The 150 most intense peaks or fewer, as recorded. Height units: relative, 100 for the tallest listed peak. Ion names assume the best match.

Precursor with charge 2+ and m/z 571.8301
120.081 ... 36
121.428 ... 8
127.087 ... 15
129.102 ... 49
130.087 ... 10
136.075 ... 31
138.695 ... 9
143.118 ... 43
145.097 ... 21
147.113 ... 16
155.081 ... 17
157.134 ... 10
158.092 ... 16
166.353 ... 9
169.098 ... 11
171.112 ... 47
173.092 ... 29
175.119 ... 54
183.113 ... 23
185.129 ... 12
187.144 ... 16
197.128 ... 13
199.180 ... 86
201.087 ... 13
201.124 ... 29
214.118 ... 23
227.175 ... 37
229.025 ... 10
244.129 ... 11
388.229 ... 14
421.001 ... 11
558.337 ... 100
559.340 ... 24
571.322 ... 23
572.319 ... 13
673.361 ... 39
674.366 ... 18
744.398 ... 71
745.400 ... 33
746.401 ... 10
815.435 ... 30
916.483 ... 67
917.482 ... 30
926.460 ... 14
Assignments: 175.119 [y1] | 388.229 [y3] | 558.337 [y5] | 673.361 [y6] | 744.398 [y7] | 815.435 [y8] | 916.483 [y9] | 227.175 [b2] | 158.092 [y1-17] | 199.180 [a2] | 143.118 [int(GI-28)] | 145.097 [int(TA-28)] | 155.081 [int(TA-18)] | 171.112 [int(GI)] | 173.092 [int(TA)] | 214.118 [int(NV)] | 244.129 [int(TAA)] | 559.340 [y5 iso1] | 674.366 [y6 iso1] | 745.400 [y7 iso1] | 746.401 [y7 iso2] | 917.482 [y9 iso1]
Proposed sequence: LLTAADGINVR 0.99
Chemical formula: C49H87N15O16 | Monoisotopic mass: 1141.6455 Da | Precursor mass error: +0.1 ppm | Share of listed intensity explained: 68% | Cleavages seen: 7 of 10 | Measured neutral mass: 1141.646 Da | Order not shown by the fragments: G7-I8, N9-V10

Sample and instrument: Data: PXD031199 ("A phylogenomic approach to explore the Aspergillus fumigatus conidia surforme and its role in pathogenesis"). Trypsin shaving of the conidial surface of four Aspergillus species (A. fumigatus, A. fischeri, A. oerlinghausenensis, A. lentulus) in resting and swollen (4 h germinated) conidia. The aim is to find surface proteins unique to A. fumigatus. Three biological replicates per species. Experimental condition: material: conidial surface peptides (trypsin shaving); medium: potato dextrose agar. Enzyme used for proteolysis: trypsin. Mass spectrometer: Q Exactive HF.